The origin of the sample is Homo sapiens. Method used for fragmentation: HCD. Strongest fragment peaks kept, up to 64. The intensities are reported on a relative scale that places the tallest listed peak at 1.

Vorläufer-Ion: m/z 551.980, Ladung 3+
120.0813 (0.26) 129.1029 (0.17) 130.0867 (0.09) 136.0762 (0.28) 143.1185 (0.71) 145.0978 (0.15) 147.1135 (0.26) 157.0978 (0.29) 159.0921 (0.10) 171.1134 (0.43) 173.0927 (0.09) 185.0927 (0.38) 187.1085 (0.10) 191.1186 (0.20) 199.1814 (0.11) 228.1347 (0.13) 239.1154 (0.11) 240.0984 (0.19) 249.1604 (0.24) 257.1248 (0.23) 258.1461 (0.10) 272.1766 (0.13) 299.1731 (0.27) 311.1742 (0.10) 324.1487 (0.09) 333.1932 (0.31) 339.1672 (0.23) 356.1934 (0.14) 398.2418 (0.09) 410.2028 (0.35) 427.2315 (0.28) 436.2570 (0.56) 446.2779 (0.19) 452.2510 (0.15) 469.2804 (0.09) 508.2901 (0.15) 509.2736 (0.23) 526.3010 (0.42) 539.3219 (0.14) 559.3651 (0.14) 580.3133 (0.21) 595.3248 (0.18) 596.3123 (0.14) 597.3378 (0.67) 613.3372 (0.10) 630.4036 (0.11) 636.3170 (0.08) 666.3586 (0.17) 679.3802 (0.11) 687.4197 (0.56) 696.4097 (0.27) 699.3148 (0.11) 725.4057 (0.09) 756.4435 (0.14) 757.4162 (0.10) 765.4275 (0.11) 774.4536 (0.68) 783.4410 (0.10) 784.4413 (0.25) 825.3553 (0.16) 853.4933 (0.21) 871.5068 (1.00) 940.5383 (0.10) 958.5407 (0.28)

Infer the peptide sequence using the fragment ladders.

Charge 3+ and m/z 551.980 put the neutral mass of the precursor at 1652.918 Da.

y series, C-terminal residue first, counted from water plus a proton (19.018):
y1 147.1135: +128.0957 = K
y2 333.1932: +186.0797 = W
y3 446.2779: +113.0847 = L/I
y4 559.3651: +113.0872 = L/I
y5 630.4036: +71.0385 = A
y6 687.4197: +57.0161 = G
y7 774.4536: +87.0339 = S
y8 871.5068: +97.0532 = P
y9 958.5407: +87.0339 = S
Last y ion to MH+: 695.38 = unidentified residues

The b series is read from the N-terminus and starts from a proton (1.007):
b2 171.1134: +170.1061 = maybe A + V, or G + L/I; order not shown
b3 299.1731: +128.0597 = Q
b4 427.2315: +128.0584 = Q
b5 526.3010: +99.0695 = V
b6 597.3378: +71.0368 = A
b7 696.4097: +99.0719 = V
b8 783.4410: +87.0313 = S

Result: <170.1061>QQVAVSPSGALLWK, incomplete where a mass is shown. L stands for leucine or isoleucine, which have the same mass.

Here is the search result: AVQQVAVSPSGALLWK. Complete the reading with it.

Gap 170.1061 -> AV (170.106)
Whole peptide: calculated 1652.925 Da, measured 1652.918.

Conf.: high
Labelled peaks: 129.1029 (y1-H2O) | 130.0867 (y1-NH3) | 143.1185 (a2) | 147.1135 (y1) | 157.0978 (int(SP-CO)) | 159.0921 (imm(W)) | 171.1134 (b2) | 185.0927 (int(SP)) | 187.1085 (int(VS)) | 228.1347 (int(VQ)) | 257.1248 (int(QQ)) | 258.1461 (int(AVS)) | 299.1731 (b3) | 333.1932 (y2) | 356.1934 (int(VQQ)) | 398.2418 (int(QVAV)) | 410.2028 (b4-NH3) | 427.2315 (b4) | 436.2570 (y8++) | 446.2779 (y3) | 508.2901 (b5-H2O) | 509.2736 (b5-NH3) | 526.3010 (b5) | 539.3219 (int(PSGALL)) | 559.3651 (y4) | 580.3133 (b6-NH3) | 597.3378 (b6) | 630.4036 (y5) | 679.3802 (b7-NH3) | 687.4197 (y6) | 696.4097 (b7) | 756.4435 (y7-H2O) | 765.4275 (b8-H2O) | 774.4536 (y7) | 783.4410 (b8) | 853.4933 (y8-H2O) | 871.5068 (y8) | 958.5407 (y9)